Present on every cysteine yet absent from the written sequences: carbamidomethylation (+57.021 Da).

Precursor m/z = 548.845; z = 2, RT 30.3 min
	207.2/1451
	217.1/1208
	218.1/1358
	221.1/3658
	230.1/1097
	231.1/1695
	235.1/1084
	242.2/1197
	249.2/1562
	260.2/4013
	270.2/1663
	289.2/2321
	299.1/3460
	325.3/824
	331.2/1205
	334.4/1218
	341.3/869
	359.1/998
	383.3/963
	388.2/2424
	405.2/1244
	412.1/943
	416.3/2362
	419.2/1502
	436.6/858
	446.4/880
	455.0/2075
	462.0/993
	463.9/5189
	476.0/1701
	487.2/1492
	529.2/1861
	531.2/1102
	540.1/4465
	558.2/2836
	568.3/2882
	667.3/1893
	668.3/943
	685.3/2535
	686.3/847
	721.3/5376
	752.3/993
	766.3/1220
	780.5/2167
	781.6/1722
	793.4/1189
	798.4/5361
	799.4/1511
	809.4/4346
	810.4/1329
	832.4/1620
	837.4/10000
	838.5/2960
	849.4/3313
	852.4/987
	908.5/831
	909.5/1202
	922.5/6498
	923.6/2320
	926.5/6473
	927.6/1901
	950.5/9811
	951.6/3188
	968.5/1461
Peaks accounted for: 242.2 y2-H2O, 260.2 y2, 299.1 b3, 331.2 y3, 412.1 b4, 463.9 y8^2, 529.2 y5, 540.1 prec-H2O^2, 568.3 b5, 685.3 y6, 686.3 y6+i, 766.3 b7, 780.5 y7-H2O, 798.4 y7, 799.4 y7+i, 837.4 b8, 838.5 b8+i, 908.5 y8-H2O, 909.5 y8-NH3, 926.5 y8, 927.6 y8+i, 950.5 b9, 951.6 b9+i
Ranking:
* GIQIRPTALK - confident
Modified residues: none
Elemental formula: C49H89N15O13
Cleavages seen: 7 of 9
Protein: N-acetyl-L-cysteine deacetylase (sndA, O34980)
Neutral mass: 1095.675 Da
Residues the ladder does not order: G1-I2, P6-T7

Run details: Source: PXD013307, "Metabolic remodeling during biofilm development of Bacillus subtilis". Species of origin: Bacillus subtilis subsp. subtilis NCIB 3610 = ATCC 6051 = DSM 10. Sample conditions: strain: NCIB 3610; material: pellicle biofilm cells; time: 32 h. Cleaved with trypsin. The method of fragmentation was HCD. Low-resolution MS/MS; allow 0.5 m/z on fragment masses.